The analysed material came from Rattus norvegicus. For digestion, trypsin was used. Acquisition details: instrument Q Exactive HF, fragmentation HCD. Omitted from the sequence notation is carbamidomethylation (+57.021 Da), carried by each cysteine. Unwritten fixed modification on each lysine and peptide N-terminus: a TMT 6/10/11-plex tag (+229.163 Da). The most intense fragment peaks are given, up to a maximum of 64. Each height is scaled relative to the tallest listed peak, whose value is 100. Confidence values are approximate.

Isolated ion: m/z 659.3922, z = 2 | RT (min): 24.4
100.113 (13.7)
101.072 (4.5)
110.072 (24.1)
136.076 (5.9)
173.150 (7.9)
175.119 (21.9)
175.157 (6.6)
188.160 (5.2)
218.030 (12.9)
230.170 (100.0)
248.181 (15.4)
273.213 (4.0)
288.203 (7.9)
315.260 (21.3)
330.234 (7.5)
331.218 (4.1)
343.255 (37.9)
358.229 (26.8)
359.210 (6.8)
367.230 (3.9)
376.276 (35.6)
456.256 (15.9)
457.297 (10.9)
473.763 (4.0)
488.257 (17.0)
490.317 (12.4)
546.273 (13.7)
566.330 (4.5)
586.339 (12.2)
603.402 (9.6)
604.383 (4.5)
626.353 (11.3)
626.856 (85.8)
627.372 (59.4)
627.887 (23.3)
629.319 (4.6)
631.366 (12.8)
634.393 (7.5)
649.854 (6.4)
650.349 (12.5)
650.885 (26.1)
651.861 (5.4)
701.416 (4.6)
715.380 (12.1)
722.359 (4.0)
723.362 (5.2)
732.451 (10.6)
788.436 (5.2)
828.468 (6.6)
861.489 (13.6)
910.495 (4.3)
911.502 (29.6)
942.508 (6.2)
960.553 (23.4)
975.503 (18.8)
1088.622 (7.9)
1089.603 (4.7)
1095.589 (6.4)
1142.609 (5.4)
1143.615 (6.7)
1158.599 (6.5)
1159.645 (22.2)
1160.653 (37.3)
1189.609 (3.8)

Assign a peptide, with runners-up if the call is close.
QVEELNK, very high, 99%

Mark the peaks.
101.072,Imm-Q
230.170,whole tag
330.234,a1
358.229,b1
376.276,y1
457.297,b2
490.317,y2
586.339,b3
603.402,y3
650.885,prec-NH3++
715.380,b4
732.451,y4
828.468,b5
861.489,y5
942.508,b6
960.553,y6

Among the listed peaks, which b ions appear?
b1, b2, b3, b4, b5 and b6.